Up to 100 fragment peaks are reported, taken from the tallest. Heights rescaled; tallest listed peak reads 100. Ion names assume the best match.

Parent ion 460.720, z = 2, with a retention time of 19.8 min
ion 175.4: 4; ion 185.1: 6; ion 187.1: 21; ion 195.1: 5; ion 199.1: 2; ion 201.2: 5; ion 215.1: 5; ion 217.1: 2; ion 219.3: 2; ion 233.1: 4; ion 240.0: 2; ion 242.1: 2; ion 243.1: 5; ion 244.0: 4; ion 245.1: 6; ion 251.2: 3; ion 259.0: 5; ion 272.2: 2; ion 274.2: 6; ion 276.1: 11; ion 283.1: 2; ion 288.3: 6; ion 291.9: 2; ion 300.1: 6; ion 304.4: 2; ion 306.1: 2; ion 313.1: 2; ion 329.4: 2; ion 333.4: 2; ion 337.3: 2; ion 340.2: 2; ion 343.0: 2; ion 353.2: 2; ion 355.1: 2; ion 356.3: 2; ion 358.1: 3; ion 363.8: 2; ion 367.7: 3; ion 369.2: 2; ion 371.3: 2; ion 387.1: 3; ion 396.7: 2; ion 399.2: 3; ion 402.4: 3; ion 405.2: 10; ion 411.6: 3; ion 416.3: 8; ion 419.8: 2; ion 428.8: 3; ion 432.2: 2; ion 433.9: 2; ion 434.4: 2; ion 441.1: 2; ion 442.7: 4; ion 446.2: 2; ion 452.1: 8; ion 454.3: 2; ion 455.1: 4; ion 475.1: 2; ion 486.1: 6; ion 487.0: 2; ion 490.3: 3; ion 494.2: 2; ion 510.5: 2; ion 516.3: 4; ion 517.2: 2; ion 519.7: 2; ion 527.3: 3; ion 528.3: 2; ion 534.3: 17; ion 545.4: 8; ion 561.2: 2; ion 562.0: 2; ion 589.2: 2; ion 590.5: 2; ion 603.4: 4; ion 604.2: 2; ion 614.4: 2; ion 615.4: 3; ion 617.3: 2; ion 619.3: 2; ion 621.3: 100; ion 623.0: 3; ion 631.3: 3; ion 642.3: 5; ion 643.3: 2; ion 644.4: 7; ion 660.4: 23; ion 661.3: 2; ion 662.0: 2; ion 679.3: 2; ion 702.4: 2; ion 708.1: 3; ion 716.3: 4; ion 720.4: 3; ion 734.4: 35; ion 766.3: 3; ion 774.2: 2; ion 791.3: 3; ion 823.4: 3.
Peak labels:
ion	m/z
b(2)+	187.1
y(2)+	276.1
b(3)+	300.1
y(3)+	405.2
y(4)+	534.3
y(5)-H2O+	603.4
y(5)+	621.3
y(6)+	734.4
Assignment: DALSEETR - almost certain, 99%
PTMs: none | Chemical formula: C36H61N11O17 | Calculated monoisotopic mass: 919.4247 Da | Neutral mass: 919.425 Da

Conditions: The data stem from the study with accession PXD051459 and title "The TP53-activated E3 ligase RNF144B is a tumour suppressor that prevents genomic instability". Material from Mus musculus was analysed. Digested with trypsin. Precursors were fragmented using HCD; instrument: Orbitrap Eclipse. MS2 resolution: low (0.5 m/z tolerance).